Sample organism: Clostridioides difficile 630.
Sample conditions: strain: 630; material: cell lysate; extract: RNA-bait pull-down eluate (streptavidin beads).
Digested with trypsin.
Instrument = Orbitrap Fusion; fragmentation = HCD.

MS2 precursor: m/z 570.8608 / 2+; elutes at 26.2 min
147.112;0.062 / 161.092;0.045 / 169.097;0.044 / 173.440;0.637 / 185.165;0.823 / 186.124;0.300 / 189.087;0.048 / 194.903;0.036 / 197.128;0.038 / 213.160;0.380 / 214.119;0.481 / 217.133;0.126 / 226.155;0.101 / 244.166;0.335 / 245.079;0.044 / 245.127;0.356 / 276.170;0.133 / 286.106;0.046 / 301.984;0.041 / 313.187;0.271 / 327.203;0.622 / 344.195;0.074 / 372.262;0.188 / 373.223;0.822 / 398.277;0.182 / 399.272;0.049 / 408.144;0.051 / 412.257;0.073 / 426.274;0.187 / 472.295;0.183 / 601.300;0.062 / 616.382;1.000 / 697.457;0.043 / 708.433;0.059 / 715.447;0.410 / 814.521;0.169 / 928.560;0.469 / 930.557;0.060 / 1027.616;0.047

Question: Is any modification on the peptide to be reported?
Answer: The answer is no.

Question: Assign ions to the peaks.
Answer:
y1	147.112
y2	244.166
y3	372.262
y5	616.382
y6	715.447
y7	814.521
y8	928.560
y9	1027.616
b2	213.160
b3	327.203
b4	426.274
y2-H2O	226.155
a2	185.165
a4	398.277
int. VN-CO	186.124
int. VP	197.128
int. VN	214.119
int. PF-CO	217.133
int. PF	245.127
int. FK	276.170
int. VNV	313.187
int. VPF	344.195
int. PFK	373.223
int. VNVV	412.257
int. VPFK	472.295

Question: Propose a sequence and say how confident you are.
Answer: IVNVVPFKPK
ID confidence: very strong, 99%
Close rivals: none close

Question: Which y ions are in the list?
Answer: y1, y2, y3, y5, y6, y7, y8 and y9.

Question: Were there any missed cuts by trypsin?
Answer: None present.